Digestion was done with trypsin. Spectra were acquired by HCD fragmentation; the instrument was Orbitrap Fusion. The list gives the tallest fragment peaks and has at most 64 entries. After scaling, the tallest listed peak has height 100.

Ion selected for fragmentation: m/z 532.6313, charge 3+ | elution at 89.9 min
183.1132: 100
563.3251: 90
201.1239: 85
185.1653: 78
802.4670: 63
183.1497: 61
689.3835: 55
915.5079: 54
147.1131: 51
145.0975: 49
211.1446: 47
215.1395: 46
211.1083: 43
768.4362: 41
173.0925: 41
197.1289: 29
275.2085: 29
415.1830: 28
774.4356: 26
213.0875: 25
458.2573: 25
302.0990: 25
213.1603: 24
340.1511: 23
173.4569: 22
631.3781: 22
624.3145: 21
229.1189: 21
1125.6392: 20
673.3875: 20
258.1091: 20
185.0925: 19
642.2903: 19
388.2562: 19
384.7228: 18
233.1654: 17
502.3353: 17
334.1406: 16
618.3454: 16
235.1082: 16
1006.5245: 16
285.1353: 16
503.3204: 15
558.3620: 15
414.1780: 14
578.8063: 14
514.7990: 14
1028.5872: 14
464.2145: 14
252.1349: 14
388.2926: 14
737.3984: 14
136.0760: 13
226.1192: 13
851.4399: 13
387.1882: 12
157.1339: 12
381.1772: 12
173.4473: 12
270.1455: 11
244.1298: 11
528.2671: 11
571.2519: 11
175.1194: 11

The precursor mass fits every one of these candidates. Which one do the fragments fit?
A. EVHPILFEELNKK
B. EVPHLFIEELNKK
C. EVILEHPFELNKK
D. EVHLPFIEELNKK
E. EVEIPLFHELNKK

E.

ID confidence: very strong, 99%
Fragment assignments:
y1	147.1131
a2	201.1239
b2-H2O	211.1083
b2	229.1189
y2	275.2085
b3-H2O	340.1511
y6 2+	384.7228
internal-FHE	414.1780
y7 2+	458.2573
y4	502.3353
y8 2+	514.7990
y9 2+	563.3251
internal-PLFHE	624.3145
y5	631.3781
internal-PLFHEL	737.3984
y6	768.4362
y7	915.5079
y8	1028.5872
y9	1125.6392
Looks chimeric with: ATTAADFIIADDLKK (3+), giving b2 173.0925, y3 388.2926, y4 503.3204, y5 618.3454, y6 689.3835, y7 802.4670